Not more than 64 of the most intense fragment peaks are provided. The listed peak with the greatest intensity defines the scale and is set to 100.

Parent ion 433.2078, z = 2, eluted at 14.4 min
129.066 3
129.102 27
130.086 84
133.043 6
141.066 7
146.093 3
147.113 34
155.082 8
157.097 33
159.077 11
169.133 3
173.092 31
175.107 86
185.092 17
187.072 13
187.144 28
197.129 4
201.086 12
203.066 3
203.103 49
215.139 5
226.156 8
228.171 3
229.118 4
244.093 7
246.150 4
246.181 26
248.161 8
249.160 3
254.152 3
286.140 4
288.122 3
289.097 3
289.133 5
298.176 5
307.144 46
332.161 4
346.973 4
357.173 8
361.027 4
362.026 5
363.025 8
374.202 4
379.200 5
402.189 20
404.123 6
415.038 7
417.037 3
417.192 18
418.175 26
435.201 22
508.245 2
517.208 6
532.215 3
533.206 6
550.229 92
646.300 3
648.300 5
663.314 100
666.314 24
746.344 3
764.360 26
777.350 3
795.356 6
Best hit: TTIDQC[+57.0215]K
Assignment confidence: near certain, 99%
Modifications: carbamidomethylation on C6; Chemical formula: C34H60N10O14S; Calculated mass: 864.4011 Da; Precursor mass error: -0.1 ppm; Explained intensity: 71%; Backbone bonds with an ion: 6 of 6; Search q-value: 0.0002; Protein match: EGF-like domain-containing protein (LOC127374539, A0A8C4H5Z3); Residues: 388-394; Species: Dicentrarchus labrax; Neutral mass: 864.401 Da; Stretches of unproven order: none
Peak identities:
129.066 3 none
129.102 27 y1-H2O+
130.086 84 y1-NH3+
133.043 6 imm(C(cam))
141.066 7 none
146.093 3 none
147.113 34 y1+
155.082 8 none
157.097 33 none
159.077 11 none
169.133 3 none
173.092 31 none
175.107 86 a2+
185.092 17 b2-H2O+
187.072 13 none
187.144 28 internal-TI-CO
197.129 4 internal-TI-H2O
201.086 12 none
203.066 3 none
203.103 49 b2+
215.139 5 internal-TI
226.156 8 none
228.171 3 none
229.118 4 internal-ID
244.093 7 internal-DQ
246.150 4 none
246.181 26 none
248.161 8 none
249.160 3 none
254.152 3 none
286.140 4 none
288.122 3 none
289.097 3 internal-QC[+57.0215]
289.133 5 y2-H2O+
298.176 5 b3-H2O+
307.144 46 y2+
332.161 4 y5++
346.973 4 none
357.173 8 none
361.027 4 none
362.026 5 none
363.025 8 none
374.202 4 none
379.200 5 none
402.189 20 none
404.123 6 internal-DQC[+57.0215]
415.038 7 none
417.037 3 none
417.192 18 y3-H2O+
418.175 26 y3-NH3+
435.201 22 y3+
508.245 2 none
517.208 6 internal-IDQC[+57.0215]
532.215 3 y4-H2O+
533.206 6 y4-NH3+
550.229 92 y4+
646.300 3 none
648.300 5 none
663.314 100 y5+
666.314 24 none
746.344 3 y6-H2O+
764.360 26 y6+
777.350 3 none
795.356 6 none
Another precursor seems to contribute: AEGTEMTK/2 at m/z 433.70, with 201.086: b2+, 248.161: y2+, 379.200: y3+, 508.245: y4+, 666.314: y6+, 795.356: y7+

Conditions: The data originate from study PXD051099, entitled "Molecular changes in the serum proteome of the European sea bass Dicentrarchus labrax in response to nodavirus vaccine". The sample was obtained from Dicentrarchus labrax. Conditions of this sample: material: blood serum. The protease here was trypsin. The mass spectrometer was Orbitrap Exploris 480.